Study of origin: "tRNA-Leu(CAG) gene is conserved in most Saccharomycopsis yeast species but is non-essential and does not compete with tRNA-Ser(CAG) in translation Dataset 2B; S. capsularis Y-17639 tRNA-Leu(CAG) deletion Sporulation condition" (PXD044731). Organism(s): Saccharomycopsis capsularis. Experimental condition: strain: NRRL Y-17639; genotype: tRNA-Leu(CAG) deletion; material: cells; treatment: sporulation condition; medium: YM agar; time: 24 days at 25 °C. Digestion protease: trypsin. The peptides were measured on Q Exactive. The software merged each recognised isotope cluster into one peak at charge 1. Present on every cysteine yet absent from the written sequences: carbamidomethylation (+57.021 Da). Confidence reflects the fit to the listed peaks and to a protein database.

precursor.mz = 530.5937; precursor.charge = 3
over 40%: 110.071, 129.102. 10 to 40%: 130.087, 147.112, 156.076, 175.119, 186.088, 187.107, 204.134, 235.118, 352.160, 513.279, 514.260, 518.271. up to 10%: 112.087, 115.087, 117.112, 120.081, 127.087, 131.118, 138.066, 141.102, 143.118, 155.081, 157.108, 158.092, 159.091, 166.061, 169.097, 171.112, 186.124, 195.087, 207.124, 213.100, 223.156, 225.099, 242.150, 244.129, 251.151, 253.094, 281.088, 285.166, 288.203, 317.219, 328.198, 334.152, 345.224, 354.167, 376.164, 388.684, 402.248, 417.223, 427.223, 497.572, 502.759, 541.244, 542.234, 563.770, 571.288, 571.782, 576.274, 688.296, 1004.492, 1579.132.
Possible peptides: {"VDHPHGGGNHQHIGK": "99%"}
Modified residues: none
Elemental formula: C67H100N26O20
Theoretical neutral mass: 1588.7607 Da
Mass error: -0.9 ppm
Matched intensity: 46%
Bond coverage: 8 of 14
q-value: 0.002
Protein match: Ribosomal 60S subunit protein L2B (DASC09_063810, A0AAV5QVW7)
Measured neutral mass: 1588.759 Da
Specificity: one end was not made by the enzyme
Peak labels:
y1 147.112
y2 204.134
y3 317.219
y7^2+ 417.223
y10 1004.492
y10^2+ 502.759
y11^2+ 571.288
y14^3+ 497.572
b3 352.160
y1-18 129.102
y1-17 130.087
y2-18 186.124
b3-18 334.152
a2 187.107
imm H 110.071